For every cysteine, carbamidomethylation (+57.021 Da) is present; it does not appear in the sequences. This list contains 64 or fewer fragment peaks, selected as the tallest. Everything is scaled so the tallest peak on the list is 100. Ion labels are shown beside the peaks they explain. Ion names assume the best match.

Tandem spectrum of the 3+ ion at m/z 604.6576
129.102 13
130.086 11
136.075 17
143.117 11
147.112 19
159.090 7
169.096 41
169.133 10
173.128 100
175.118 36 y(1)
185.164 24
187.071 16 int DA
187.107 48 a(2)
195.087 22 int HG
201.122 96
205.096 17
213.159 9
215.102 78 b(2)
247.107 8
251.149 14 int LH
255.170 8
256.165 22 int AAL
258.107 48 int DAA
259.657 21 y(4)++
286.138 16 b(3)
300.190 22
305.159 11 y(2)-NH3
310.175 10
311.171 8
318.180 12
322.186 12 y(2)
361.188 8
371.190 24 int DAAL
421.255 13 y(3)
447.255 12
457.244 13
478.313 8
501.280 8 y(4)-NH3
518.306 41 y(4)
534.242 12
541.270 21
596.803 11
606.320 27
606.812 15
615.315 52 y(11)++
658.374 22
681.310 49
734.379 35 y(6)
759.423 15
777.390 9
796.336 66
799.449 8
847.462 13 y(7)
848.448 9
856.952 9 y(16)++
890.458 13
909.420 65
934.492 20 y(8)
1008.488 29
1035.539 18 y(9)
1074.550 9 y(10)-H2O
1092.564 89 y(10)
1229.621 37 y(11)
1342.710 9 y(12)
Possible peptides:
1. VDAALLHGTSLESPVFR: 0.99
Modifications: none
Formula: C81H130N22O25
Monoisotopic mass: 1810.9577 Da
From protein: Cytochrome c-552/4 domain-containing protein (NITMOv2_3615, A0A0K2GHB7)
Protein positions: 91-107
Order taken from the database: A4-L5, E12-S13
Likely also present: SLVLDFNMNR (2+, m/z 604.81): b(2) 201.122, b(3) 300.190, y(4) 534.242, y(5) 681.310, y(6) 796.336, y(7) 909.420, y(8) 1008.488

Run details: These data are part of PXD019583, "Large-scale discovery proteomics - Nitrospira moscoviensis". Sample: Nitrospira moscoviensis. Experimental condition: run type: fraction series; strain: M-1; genome: NZ_CP011801.1; material: cells; medium: NOB mineral salts medium with nitrite; setting: membrane bioreactor, steady state; extract: soluble protein fraction, high pH reversed-phase fractionated; fraction: high pH fraction 6. The peptides come from proteins digested with trypsin. The mass spectrometer used for acquisition was Q Exactive.